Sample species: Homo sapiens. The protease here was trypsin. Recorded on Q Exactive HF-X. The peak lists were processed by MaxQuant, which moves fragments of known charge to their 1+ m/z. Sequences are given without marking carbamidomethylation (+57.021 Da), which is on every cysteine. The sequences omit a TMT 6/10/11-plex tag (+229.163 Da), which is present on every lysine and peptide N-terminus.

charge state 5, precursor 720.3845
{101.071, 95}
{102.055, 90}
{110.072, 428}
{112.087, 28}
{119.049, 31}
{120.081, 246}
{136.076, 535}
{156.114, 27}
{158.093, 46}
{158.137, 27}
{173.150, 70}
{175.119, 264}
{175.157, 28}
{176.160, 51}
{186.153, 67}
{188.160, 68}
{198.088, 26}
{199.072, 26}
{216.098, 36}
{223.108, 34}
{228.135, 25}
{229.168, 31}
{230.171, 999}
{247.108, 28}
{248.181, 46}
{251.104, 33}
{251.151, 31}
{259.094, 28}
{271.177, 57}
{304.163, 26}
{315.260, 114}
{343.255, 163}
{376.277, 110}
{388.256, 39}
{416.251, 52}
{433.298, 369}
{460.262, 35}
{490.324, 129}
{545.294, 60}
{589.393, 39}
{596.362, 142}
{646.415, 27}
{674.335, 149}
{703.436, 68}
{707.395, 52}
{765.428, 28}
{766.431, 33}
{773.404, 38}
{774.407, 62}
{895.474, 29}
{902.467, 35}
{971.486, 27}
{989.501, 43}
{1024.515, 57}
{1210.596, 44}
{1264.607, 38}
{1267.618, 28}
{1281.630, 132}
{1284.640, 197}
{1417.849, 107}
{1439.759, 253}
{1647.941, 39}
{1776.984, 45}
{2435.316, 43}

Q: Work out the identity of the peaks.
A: 376.277 [y1] | 433.298 [y2] | 596.362 [y3] | 774.407 [y10^2+] | 343.255 [b1] | 490.324 [b2] | 589.393 [b3] | 646.415 [b4] | 703.436 [b5] | 1417.849 [b9] | 1647.941 [b11] | 1776.984 [b12] | 2435.316 [b17] | 707.395 [y4-NH3] | 902.467 [y12-H2O^2+] | 315.260 [a1] | 228.135 [int GGI] | 251.151 [int HL] | 259.094 [int EE] | 304.163 [int FVG] | 101.071 [imm. Q] | 102.055 [imm. E] | 110.072 [imm. H] | 112.087 [imm. R-NH3] | 120.081 [imm. F] | 136.076 [imm. Y] | 230.171 [intact tag]

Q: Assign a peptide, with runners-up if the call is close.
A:
1. IFVGGIKEDTEEHHLRDYFEQYGK [99%]

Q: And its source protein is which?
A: Heterogeneous nuclear ribonucleoprotein A1 (HNRNPA1, P09651), residues 107 to 130 (other genes whose proteins hold it: 2).

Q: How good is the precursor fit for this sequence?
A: We calculate m/z 720.3847, so the error is -0.3 ppm.